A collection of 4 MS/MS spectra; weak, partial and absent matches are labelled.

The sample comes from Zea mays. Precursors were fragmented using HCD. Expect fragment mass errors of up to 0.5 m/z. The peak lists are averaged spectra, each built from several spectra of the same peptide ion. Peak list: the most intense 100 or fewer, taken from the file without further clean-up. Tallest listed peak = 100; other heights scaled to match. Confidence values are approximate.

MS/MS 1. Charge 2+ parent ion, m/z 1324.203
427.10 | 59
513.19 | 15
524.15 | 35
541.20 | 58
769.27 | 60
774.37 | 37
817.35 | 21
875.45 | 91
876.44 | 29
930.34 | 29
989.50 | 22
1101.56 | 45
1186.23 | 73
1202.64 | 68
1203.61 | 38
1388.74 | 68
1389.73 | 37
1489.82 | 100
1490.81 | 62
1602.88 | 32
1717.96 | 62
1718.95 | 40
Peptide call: YLPEAENIDITWTLITAALSSVAR (highly likely)
Matched intensity: 77%
Ions assigned:
m/z 774.37: y8
m/z 875.45: y9
m/z 1101.56: y11
m/z 1202.64: y12
m/z 1388.74: y13
m/z 1489.82: y14
m/z 1602.88: y15
m/z 1717.96: y16
m/z 1186.23: y22^2
m/z 817.35: b7
m/z 930.34: b8
m/z 876.44: y9 M+1
m/z 1203.61: y12 M+1
m/z 1389.73: y13 M+1
m/z 1490.81: y14 M+1
m/z 1718.95: y16 M+1

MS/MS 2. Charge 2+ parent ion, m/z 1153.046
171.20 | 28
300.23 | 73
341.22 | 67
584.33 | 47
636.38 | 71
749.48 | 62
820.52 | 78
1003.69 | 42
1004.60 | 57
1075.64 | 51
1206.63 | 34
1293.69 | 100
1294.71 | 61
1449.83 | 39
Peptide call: WLTPNEDGVSMAALALMN(+0.98)QDK (about even) / WLTPNEDGVSMAALALMNQ(+0.98)DK (about even)
Too few site-determining ions to place the modification firmly.
From protein: Caffeic acid 3-O-methyltransferase (COMT, Q06509)
Ions assigned (best match):
m/z 636.38: y5
m/z 749.48: y6
m/z 820.52: y7
m/z 1004.60: y9
m/z 1075.64: y10
m/z 1206.63: y11
m/z 1293.69: y12
m/z 1449.83: y14
m/z 1003.69: y19^2
m/z 300.23: b2
m/z 584.33: a5
m/z 1294.71: y12 M+1

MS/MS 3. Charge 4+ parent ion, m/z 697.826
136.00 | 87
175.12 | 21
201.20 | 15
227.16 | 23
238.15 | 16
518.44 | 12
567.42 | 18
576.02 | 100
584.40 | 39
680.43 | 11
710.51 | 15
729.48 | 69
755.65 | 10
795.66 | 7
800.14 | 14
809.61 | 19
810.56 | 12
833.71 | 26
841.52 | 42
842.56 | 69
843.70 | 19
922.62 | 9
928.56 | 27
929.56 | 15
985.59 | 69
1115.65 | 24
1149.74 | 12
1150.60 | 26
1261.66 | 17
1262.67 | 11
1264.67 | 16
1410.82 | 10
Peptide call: YTPEDLENHLSDLFEGSLGSANHSR (highly likely)
Matched intensity: 50%
Ions assigned:
m/z 175.12: y1
m/z 584.40: y5
m/z 841.52: y8
m/z 928.56: y9
m/z 985.59: y10
m/z 1261.66: y12
m/z 1149.74: y21^2
m/z 842.56: y23^3
m/z 567.42: y5-17
m/z 710.51: y7-18
m/z 755.65: b13-18^2
m/z 136.00: imm. Y
m/z 929.56: y9 M+1

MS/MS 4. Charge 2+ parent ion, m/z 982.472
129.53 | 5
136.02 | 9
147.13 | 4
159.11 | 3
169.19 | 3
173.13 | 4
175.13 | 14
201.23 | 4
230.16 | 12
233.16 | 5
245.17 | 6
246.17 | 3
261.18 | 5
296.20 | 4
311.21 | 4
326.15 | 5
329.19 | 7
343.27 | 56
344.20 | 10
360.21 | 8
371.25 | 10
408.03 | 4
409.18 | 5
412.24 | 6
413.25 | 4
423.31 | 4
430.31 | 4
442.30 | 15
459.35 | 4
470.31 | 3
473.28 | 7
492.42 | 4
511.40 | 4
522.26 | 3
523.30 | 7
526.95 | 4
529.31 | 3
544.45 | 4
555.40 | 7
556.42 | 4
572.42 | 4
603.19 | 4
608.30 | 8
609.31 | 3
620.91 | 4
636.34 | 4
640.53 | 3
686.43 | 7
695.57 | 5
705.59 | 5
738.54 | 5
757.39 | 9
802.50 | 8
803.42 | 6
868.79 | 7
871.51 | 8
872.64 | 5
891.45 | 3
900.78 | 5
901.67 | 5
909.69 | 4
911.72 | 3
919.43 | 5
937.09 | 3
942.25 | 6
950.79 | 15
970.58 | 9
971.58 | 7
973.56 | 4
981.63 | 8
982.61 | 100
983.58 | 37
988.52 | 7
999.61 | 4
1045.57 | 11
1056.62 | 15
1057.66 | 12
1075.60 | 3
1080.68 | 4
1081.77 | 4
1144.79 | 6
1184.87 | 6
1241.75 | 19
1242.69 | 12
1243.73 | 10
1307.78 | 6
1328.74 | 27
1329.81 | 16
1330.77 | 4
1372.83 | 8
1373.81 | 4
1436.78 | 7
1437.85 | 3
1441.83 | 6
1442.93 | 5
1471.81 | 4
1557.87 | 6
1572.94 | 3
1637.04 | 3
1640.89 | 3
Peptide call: YPM(+15.99)DLSGQGQNAMLVPAR (almost certain)
Matched intensity: 35%
Ions assigned:
m/z 175.13: y1
m/z 246.17: y2
m/z 343.27: y3
m/z 442.30: y4
m/z 555.40: y5
m/z 686.43: y6
m/z 757.39: y7
m/z 871.51: y8
m/z 999.61: y9
m/z 1056.62: y10
m/z 1241.75: y12
m/z 1328.74: y13
m/z 1441.83: y14
m/z 261.18: b2
m/z 523.30: b4
m/z 636.34: b5
m/z 326.15: y3-17
m/z 891.45: b8-17
m/z 1075.60: b10-18
m/z 233.16: a2
m/z 608.30: a5
m/z 973.56: prec-18^2
m/z 872.64: y8 M+1
m/z 1057.66: y10 M+1
m/z 1242.69: y12 M+1
m/z 1329.81: y13 M+1
m/z 1442.93: y14 M+1